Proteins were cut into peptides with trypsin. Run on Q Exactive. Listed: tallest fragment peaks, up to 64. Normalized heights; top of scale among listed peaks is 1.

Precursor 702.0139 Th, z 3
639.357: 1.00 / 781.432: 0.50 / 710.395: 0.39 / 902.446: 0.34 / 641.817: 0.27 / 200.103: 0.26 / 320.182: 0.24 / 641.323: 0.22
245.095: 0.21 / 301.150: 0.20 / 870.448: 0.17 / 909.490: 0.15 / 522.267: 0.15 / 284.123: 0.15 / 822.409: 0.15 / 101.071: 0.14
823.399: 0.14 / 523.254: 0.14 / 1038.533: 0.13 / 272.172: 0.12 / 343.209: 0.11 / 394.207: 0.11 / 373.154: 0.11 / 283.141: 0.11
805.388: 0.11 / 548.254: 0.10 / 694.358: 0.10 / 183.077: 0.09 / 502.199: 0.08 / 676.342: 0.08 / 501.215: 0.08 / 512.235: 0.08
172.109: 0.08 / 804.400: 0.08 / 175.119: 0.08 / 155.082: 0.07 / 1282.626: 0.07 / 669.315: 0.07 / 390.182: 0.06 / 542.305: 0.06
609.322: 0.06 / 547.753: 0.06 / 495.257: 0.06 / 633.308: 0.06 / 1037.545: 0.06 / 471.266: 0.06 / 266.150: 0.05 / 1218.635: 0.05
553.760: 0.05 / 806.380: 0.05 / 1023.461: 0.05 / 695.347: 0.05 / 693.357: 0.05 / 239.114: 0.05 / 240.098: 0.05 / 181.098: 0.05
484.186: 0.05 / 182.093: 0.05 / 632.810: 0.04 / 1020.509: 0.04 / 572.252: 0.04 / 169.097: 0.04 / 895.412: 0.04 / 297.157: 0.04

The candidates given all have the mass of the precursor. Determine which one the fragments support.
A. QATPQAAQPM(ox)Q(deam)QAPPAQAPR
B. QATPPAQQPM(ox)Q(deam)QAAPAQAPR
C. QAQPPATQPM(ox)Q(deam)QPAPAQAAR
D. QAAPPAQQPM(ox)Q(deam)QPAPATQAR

Choice B (QATPPAQQPM(ox)Q(deam)QAAPAQAPR). Count the b and y ions that match: 11 for A, 21 for B, 10 for C and 2 for D.

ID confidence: 0.90
Peak labels:
y_6 639.357
y_8 781.432
y_7 710.395
y_17(2+) 902.446
y_12(2+) 641.817
b_2 200.103
y_6(2+) 320.182
int. PM(ox) 245.095
b_3 301.150
y_17-64(2+) 870.448
y_9 909.490
int. PPAQQ 522.267
b_3-17 284.123
b_8 822.409
a_1 101.071
y_10 1038.533
y_2 272.172
y_3 343.209
int. PPAQ 394.207
int. QPM(ox) 373.154
b_3-18 283.141
y_15(2+) 805.388
b_7 694.358
b_2-17 183.077
int. QPM(ox)Q(deam) 502.199
b_7-18 676.342
int. QQPM(ox) 501.215
y_3(2+) 172.109
b_8-18 804.400
y_1 175.119
y_12 1282.626
y_5 542.305
b_5 495.257
y_4 471.266
int. PPA 266.150
b_2-18 182.093
int. PA 169.097
int. PAQ 297.157